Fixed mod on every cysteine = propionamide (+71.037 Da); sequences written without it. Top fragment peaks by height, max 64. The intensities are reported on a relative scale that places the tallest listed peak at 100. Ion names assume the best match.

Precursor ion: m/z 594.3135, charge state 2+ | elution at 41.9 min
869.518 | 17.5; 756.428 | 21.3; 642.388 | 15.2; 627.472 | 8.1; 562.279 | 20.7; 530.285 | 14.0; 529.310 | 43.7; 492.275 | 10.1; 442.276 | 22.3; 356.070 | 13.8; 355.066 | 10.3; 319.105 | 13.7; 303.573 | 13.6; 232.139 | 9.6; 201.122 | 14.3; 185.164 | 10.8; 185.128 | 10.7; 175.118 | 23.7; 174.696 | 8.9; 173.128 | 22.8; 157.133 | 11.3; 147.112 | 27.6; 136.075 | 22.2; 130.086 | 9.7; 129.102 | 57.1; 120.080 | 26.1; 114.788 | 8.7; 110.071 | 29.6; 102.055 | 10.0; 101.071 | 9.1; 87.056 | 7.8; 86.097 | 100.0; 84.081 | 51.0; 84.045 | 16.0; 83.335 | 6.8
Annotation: 86.10 = imm. L/I | 529.31 = y5 | 175.12 = y1 | 442.28 = y4 | 756.43 = y7 | 869.52 = y8 | 642.39 = y6 | 319.11 = b3 | 232.14 = y2 | 87.06 = a1
Best match: NGM[+15.9949]LNISPIGR (confidence 99%)
Elemental formula: C49H86N16O16S
Monoisotopic mass: 1186.6128 Da
Explained intensity: 38%
Cleavages seen: 7 of 10
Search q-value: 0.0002
Source protein: Phosphomannomutase (PMM1, A0AAA9RZ33)
Location: 163-173
Order not shown by the fragments: N1-M3, P8-I9

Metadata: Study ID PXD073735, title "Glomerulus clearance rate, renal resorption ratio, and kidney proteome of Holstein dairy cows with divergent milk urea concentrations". Biological source: Bos taurus. Sample details: strain: German Holstein; material: kidney cortex and medulla; medium: total mixed ration, 15% crude protein. Digestion of the proteins employed trypsin. Source instrument: Q Exactive HF.